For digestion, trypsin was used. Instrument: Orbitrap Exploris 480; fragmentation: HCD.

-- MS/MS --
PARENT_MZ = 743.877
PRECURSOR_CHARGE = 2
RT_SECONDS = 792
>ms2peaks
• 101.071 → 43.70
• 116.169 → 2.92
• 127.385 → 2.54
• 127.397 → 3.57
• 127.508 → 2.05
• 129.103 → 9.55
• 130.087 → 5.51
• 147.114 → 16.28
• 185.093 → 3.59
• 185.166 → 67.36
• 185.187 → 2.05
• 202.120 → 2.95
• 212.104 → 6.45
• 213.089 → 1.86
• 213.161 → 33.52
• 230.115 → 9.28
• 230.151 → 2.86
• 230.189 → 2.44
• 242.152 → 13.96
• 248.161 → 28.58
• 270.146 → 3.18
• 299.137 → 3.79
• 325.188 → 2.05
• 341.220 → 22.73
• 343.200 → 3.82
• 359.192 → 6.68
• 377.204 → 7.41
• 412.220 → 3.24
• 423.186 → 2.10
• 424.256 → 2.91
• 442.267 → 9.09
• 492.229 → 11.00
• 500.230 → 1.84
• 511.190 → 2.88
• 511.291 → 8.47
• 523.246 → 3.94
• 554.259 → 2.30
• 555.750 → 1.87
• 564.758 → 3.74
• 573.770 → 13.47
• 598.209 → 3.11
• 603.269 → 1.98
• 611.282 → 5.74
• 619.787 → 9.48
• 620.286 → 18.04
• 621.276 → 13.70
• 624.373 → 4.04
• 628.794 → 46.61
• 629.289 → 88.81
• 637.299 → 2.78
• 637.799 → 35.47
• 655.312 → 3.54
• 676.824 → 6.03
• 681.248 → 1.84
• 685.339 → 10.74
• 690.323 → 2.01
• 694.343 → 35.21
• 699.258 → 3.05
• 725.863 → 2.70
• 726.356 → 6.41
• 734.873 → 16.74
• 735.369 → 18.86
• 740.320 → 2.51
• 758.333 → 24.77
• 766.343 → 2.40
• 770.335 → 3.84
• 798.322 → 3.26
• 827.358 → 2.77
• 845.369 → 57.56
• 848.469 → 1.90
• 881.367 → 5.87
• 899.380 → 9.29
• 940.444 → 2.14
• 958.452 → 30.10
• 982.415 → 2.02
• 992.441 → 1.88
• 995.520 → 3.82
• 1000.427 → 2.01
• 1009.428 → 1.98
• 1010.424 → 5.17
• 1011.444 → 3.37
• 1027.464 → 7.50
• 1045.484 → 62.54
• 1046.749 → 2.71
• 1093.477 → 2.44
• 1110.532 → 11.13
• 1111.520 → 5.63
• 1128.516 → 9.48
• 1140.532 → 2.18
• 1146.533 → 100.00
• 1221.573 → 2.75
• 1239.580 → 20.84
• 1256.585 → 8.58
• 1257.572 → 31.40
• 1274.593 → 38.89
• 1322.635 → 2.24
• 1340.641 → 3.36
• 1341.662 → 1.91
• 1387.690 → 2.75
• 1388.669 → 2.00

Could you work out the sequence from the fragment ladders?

The 2+ precursor ion, m/z 743.877, has neutral mass 1485.739 Da.

Reading from the C-terminal end, the y series starts at water plus a proton (19.018):
y1 147.114: +128.096 = K
y2 248.161: +101.047 = T
y3 377.204: +129.043 = E
y4 492.229: +115.025 = D
y5 621.276: +129.047 = E
y6 758.333: +137.057 = H
y7 845.369: +87.036 = S
y8 958.452: +113.083 = L/I
y9 1045.484: +87.032 = S
y10 1146.533: +101.049 = T
y11 1274.593: +128.060 = Q
The whole peptide (MH+) lies 212.15 above the last y ion, matching perhaps L/I + V (order unknown)

The b ions, taken from the N-terminus, build up from a proton (1.007):
b2 213.161: +212.154 = perhaps L/I + V (order unknown)
b3 341.220: +128.059 = Q
b4 442.267: +101.047 = T
b? 995.520: +553.253 = a gap, not read here
b? 1239.580: +244.060 = perhaps D + E (order unknown)
b? 1340.641: +101.061 = T
Last b -> MH+ - H2O (whole peptide): 128.10 = K

These singly charged ions give only part of the sequence: [gap 212.154]QTSLSHEDETK. L is written for L/I.

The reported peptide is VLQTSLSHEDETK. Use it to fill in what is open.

The gap of 212.154 is VL, calculated 212.152.
Peptide mass: 1485.731 Da (calculated).

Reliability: very high
Peaks accounted for: 101.071 Imm-Q; 129.103 y1-H2O; 130.087 y1-NH3; 147.114 y1; 185.166 a2; 202.120 internal QT-CO; 212.104 internal QT-H2O; 213.161 b2; 230.115 internal QT; 230.151 y2-H2O; 242.152 internal LQ; 248.161 y2; 325.188 internal LQT-H2O; 341.220 b3; 343.200 internal LQT; 359.192 y3-H2O; 377.204 y3; 423.186 y7²⁺; 424.256 b4-H2O; 442.267 b4; 492.229 y4; 511.291 b5-H2O; 523.246 y9²⁺; 573.770 y10²⁺; 603.269 y5-H2O; 621.276 y5; 624.373 b6-H2O; 628.794 y11-H2O²⁺; 629.289 y11-NH3²⁺; 637.799 y11²⁺; 685.339 y12-H2O²⁺; 694.343 y12²⁺; 734.873 parent-H2O²⁺; 735.369 parent-NH3²⁺; 740.320 y6-H2O; 758.333 y6; 827.358 y7-H2O; 845.369 y7; 848.469 b8-H2O; 940.444 y8-H2O; 958.452 y8; 995.520 b9; 1045.484 y9; 1128.516 y10-H2O; 1146.533 y10; 1221.573 b11-H2O; 1239.580 b11; 1256.585 y11-H2O; 1257.572 y11-NH3; 1274.593 y11; 1322.635 b12-H2O; 1340.641 b12